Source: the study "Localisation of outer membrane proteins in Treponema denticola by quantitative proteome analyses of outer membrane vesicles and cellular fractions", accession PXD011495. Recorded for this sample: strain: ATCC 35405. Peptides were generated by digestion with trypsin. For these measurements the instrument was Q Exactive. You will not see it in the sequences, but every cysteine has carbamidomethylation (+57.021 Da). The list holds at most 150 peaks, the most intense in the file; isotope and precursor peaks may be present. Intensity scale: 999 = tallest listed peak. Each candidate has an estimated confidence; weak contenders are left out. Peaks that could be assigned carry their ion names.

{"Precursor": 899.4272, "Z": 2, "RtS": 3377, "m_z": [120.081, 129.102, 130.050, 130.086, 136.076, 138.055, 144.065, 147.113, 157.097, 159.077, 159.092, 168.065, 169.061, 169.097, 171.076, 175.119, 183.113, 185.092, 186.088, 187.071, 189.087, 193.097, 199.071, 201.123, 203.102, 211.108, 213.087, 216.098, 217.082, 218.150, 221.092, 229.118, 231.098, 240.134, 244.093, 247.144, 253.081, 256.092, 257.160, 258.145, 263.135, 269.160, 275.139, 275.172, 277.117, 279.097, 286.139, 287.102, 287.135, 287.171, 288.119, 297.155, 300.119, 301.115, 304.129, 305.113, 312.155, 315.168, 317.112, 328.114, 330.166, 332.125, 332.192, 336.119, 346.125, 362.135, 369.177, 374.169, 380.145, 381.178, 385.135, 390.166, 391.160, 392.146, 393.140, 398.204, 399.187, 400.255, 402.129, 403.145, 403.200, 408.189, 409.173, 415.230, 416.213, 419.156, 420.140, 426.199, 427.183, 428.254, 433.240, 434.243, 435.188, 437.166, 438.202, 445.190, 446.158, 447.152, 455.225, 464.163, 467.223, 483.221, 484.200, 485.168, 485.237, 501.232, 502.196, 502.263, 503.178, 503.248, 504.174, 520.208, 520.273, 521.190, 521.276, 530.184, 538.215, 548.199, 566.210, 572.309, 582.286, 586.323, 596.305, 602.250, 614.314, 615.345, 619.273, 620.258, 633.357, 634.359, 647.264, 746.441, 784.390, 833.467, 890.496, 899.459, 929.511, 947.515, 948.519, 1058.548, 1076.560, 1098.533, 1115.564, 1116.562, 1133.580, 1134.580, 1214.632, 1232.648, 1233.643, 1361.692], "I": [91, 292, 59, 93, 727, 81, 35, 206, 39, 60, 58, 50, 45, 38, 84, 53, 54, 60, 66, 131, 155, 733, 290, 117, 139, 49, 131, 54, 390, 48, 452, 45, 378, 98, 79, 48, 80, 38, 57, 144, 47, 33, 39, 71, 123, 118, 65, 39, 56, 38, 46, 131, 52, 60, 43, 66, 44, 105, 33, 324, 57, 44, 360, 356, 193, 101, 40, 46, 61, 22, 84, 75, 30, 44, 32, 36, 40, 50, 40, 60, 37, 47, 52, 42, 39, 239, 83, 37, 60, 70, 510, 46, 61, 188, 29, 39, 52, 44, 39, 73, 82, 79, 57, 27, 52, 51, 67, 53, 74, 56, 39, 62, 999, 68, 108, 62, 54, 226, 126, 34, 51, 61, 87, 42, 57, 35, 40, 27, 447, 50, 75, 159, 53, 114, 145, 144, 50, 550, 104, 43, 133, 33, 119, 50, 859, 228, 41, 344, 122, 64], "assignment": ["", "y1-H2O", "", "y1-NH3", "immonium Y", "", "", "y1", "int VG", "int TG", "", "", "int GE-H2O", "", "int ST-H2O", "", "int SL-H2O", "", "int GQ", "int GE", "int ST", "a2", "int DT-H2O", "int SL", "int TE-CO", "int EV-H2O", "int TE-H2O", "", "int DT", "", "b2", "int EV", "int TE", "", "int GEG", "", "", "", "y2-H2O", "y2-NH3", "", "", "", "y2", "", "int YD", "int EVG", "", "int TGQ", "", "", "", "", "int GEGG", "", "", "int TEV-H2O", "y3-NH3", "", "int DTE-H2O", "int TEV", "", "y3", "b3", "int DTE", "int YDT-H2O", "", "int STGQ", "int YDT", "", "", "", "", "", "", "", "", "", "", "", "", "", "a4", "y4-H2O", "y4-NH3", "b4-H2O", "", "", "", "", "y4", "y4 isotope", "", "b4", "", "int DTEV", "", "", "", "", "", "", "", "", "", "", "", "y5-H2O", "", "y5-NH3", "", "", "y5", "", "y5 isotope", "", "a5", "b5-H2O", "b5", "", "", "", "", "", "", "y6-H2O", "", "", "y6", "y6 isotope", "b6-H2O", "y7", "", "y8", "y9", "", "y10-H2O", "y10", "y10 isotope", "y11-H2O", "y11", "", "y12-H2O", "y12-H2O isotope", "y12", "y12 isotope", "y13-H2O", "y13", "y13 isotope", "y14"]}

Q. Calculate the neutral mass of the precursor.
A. The neutral mass is 1796.840 Da, from (m/z − 1.00728) × 2.

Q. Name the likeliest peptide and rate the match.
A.
* GYDTEVGEGGSLLSTGQK (very high, 99%)

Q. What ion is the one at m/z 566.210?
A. The peak at m/z 566.210 belongs to b5, i.e. the first 5 residues (GYDTE), charge 1+.